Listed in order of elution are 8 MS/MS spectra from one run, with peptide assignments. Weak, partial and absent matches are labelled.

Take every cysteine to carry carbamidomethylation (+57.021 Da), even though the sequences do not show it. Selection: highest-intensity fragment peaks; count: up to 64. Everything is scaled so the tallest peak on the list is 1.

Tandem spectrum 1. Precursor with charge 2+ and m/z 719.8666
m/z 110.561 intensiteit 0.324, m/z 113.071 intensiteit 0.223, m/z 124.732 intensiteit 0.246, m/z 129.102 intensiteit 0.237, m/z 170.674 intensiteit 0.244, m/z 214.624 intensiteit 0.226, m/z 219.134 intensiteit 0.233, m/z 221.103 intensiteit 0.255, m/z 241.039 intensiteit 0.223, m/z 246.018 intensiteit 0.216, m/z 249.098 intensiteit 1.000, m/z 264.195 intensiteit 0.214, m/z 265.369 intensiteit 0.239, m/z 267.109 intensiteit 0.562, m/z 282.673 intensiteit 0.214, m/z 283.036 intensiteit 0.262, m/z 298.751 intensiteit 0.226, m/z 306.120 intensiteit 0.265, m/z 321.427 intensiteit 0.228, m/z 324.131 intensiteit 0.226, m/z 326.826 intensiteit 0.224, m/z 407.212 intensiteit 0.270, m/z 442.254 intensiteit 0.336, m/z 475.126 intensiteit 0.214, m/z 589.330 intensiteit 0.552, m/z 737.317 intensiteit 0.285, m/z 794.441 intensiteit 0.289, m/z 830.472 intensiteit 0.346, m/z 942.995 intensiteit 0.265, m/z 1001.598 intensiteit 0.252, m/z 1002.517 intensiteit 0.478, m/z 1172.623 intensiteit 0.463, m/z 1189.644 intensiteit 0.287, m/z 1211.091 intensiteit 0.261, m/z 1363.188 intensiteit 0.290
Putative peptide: EHGLGDQIGLGSQK, highly likely
Annotation: y1-H2O+ (129.102), b2-H2O+ (249.098), b2+ (267.109), b3-H2O+ (306.120), b3+ (324.131), y6+ (589.330), b7+ (737.317), y8+ (830.472), y10+ (1002.517), y12+ (1172.623)

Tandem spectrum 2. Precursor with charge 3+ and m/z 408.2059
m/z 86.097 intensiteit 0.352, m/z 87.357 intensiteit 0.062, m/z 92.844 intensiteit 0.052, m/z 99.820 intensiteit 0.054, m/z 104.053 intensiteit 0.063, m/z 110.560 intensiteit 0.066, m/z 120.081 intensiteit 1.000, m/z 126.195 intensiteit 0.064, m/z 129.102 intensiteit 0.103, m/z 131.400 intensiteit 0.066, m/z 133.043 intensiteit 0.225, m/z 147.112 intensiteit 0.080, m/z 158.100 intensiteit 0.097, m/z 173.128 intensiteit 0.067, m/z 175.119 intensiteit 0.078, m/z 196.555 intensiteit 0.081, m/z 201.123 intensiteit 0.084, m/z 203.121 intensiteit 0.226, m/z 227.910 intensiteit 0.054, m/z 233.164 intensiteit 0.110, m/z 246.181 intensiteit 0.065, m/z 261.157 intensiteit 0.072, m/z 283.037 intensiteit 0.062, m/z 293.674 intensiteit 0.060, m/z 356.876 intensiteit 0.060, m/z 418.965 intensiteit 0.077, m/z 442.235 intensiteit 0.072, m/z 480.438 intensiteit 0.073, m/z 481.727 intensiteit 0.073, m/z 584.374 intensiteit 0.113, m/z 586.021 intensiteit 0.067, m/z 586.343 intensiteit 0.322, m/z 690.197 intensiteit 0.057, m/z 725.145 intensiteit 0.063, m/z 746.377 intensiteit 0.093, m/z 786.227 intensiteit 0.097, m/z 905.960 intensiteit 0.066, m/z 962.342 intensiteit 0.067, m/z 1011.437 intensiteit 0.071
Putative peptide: FLSECPWKR, highly likely
Annotation: Imm-L/I (86.097), Imm-F (120.081), Imm-C(cam) (133.043), int(LS-CO) (173.128), y1+ (175.119), int(LS) (201.123), a2+ (233.164), b2+ (261.157), y4++ (293.674), y7++ (481.727), y4+ (586.343), y5+ (746.377)

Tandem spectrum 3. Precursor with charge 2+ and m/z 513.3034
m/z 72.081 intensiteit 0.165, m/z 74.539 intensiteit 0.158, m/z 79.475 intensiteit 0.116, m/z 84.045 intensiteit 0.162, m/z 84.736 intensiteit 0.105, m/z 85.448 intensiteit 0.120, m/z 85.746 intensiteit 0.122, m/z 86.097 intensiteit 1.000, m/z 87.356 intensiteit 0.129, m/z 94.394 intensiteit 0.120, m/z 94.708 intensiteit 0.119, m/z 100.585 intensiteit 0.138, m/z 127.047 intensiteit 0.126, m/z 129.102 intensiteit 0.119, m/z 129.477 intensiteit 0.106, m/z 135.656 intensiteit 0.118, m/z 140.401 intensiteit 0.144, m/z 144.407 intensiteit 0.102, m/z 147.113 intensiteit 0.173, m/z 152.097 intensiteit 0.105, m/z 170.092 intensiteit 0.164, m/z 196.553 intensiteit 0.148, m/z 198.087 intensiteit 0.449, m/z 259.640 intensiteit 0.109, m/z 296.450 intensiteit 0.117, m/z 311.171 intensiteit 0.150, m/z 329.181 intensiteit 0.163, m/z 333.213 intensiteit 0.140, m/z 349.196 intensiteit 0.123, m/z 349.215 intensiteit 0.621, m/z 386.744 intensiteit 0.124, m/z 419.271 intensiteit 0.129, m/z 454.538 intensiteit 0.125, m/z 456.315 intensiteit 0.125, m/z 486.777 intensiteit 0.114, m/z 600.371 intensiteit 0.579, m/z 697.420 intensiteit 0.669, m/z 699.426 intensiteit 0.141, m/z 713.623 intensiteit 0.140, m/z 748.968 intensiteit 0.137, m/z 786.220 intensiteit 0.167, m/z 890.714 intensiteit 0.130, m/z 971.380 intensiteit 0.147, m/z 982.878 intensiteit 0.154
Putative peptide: QSLPPGLSVK, highly likely
Annotation: Imm-V (72.081), Imm-Q-NH3 (84.045), Imm-L/I (86.097), y1-H2O+ (129.102), y1+ (147.113), b2-H2O+ (198.087), b3-H2O+ (311.171), b3+ (329.181), y3+ (333.213), y7++ (349.215), y6+ (600.371), y7+ (697.420)

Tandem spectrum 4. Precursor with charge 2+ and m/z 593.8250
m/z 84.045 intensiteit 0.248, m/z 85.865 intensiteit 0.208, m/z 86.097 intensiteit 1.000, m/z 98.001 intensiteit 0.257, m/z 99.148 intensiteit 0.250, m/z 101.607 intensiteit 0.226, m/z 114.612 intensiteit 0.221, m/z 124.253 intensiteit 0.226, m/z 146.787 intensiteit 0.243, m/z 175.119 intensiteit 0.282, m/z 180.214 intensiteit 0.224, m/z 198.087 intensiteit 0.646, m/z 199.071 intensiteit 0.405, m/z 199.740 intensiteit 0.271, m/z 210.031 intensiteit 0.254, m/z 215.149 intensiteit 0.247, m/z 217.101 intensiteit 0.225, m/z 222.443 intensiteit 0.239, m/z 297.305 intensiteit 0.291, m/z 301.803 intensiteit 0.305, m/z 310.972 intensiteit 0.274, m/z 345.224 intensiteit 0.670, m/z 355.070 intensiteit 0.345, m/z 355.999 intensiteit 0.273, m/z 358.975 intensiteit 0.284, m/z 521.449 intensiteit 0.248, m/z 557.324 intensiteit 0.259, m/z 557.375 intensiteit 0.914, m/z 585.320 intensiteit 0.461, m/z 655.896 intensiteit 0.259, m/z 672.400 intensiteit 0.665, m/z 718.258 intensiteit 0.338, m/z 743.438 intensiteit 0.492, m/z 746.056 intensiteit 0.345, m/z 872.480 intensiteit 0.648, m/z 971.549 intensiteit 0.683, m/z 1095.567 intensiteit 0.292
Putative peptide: QSVEADIVGLR, almost certain
Annotation: Imm-E-H2O (84.045), Imm-L/I (86.097), y1+ (175.119), b2-H2O+ (198.087), b2-NH3+ (199.071), y3+ (345.224), y5+ (557.375), y6+ (672.400), y7+ (743.438), y8+ (872.480), y9+ (971.549)

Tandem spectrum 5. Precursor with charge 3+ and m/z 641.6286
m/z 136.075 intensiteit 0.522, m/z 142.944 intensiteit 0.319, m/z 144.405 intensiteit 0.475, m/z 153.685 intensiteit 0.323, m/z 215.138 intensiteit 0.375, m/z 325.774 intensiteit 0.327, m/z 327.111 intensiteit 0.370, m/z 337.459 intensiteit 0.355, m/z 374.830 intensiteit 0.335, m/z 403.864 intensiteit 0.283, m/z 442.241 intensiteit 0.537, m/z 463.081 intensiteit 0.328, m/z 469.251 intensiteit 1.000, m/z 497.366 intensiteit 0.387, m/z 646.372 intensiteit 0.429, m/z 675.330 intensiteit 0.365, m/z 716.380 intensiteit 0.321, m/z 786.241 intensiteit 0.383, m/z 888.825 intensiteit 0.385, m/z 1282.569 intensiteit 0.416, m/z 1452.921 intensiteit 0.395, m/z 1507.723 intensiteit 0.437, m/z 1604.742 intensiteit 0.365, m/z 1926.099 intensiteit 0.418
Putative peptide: LTQGCMLCFGQSAFFR, about even
Annotation: b2+ (215.138), y3+ (469.251)

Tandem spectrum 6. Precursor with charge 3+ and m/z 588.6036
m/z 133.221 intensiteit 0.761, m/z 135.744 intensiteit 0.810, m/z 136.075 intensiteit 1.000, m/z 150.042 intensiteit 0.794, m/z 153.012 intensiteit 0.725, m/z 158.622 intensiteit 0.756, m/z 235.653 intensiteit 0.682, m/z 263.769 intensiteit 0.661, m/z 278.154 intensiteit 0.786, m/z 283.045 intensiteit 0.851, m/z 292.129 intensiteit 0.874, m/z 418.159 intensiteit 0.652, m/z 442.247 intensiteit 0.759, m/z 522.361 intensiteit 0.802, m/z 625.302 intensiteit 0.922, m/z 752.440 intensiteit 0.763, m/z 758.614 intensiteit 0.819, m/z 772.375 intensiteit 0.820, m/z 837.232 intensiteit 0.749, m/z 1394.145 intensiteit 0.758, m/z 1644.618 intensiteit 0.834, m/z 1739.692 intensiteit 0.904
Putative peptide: YQLESQENFEAFMK, highly likely
Annotation: Imm-Y (136.075), y2+ (278.154), b2+ (292.129), y5+ (625.302), y6+ (772.375)

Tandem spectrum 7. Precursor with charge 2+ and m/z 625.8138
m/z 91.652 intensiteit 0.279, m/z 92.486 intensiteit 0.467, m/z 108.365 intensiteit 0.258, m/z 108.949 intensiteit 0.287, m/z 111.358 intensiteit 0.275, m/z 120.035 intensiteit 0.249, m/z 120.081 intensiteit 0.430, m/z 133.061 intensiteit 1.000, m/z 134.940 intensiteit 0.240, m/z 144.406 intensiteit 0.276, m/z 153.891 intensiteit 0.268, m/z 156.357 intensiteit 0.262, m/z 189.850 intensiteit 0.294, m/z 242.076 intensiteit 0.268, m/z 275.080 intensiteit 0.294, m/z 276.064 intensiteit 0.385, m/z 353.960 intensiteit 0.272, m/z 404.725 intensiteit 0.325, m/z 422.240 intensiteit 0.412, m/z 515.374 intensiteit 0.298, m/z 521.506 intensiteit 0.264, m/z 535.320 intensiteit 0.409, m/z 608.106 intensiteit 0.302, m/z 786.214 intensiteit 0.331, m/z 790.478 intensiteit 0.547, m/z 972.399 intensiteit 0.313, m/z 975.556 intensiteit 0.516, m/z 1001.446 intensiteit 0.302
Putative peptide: DCGGAAAILGAFK, highly likely
Annotation: Imm-F (120.081), int(CGG) (275.080), b2+ (276.064), y4+ (422.240), y5+ (535.320), y8+ (790.478), y11+ (975.556)

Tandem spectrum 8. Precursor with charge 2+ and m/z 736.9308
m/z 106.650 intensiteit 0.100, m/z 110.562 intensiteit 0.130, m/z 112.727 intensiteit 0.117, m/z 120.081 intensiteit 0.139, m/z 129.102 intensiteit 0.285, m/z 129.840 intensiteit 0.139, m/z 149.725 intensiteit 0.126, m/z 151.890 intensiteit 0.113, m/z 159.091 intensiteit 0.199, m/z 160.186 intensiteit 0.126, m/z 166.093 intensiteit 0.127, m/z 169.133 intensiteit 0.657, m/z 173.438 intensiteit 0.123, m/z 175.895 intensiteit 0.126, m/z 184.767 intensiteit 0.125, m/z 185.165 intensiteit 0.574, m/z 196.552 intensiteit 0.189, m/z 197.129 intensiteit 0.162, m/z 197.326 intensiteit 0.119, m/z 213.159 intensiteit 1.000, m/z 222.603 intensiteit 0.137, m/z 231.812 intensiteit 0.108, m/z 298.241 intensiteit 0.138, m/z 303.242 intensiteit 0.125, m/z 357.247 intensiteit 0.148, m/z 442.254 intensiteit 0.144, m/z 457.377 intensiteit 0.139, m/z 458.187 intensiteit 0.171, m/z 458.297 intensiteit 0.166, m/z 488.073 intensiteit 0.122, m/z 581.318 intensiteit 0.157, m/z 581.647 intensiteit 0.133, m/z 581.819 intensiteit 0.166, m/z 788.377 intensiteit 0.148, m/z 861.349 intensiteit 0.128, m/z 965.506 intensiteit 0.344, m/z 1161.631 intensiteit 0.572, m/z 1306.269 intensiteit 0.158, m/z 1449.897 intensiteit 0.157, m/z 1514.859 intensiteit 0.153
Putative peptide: LVVPVSCLFTPLK, highly likely
Annotation: Imm-F (120.081), y1-H2O+ (129.102), a2+ (185.165), b2+ (213.159), y3+ (357.247), y4+ (458.297), y10++ (581.318), y10++ isotope (581.819), y8+ (965.506), y10+ (1161.631)

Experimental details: Origin (species): Sparus aurata. Sample conditions: material: liver; trial: net handling; time: 45 days. Digestion: trypsin. Analysis was carried out on Q Exactive.